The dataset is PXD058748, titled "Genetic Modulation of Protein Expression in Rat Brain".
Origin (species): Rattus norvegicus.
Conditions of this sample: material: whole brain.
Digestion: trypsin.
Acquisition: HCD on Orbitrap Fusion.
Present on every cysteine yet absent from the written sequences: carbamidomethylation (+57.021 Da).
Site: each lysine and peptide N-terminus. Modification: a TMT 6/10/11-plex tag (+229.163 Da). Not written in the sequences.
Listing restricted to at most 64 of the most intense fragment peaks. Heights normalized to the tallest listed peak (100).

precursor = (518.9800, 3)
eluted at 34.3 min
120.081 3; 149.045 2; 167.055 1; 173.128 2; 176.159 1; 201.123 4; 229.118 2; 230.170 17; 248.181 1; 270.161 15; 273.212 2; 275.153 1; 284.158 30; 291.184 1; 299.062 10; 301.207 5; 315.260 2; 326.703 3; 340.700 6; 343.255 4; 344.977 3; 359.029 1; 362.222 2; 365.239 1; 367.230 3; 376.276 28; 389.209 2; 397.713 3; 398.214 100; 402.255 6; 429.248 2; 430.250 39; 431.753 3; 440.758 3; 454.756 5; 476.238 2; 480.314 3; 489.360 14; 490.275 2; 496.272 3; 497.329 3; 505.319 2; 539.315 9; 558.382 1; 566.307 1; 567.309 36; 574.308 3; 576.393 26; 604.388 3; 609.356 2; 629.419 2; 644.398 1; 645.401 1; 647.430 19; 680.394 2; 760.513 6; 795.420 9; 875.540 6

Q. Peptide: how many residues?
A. 10 residues in total.

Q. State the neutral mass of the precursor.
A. First m/z − 1.00728, then × 3: 1553.918 Da.

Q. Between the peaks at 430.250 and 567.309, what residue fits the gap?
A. A residue mass of 137.059, that of histidine (H), matches the observed gap of 137.059.

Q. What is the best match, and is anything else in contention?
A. AEHLDLASLK 99%

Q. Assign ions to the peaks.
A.
173.128  int SL-CO
201.123  int SL
229.118  int LD
230.170  cleaved tag
273.212  a1+
275.153  b3-H2O++
284.158  b3++
301.207  b1+
340.700  b4++
376.276  y1+
389.209  b5-H2O++
398.214  b5++
402.255  a2+
430.250  b2+
454.756  b6++
489.360  y2+
490.275  b7++
539.315  a3+
558.382  y3-H2O+
567.309  b3+
576.393  y3+
629.419  y4-H2O+
647.430  y4+
680.394  b4+
760.513  y5+
795.420  b5+
875.540  y6+

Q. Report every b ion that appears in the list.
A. b1, b2, b3, b4, b5, b6 and b7.

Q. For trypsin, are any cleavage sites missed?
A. Zero missed sites.

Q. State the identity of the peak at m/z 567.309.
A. m/z 567.309 is b3+: the first 3 residues (AEH), charge 1+.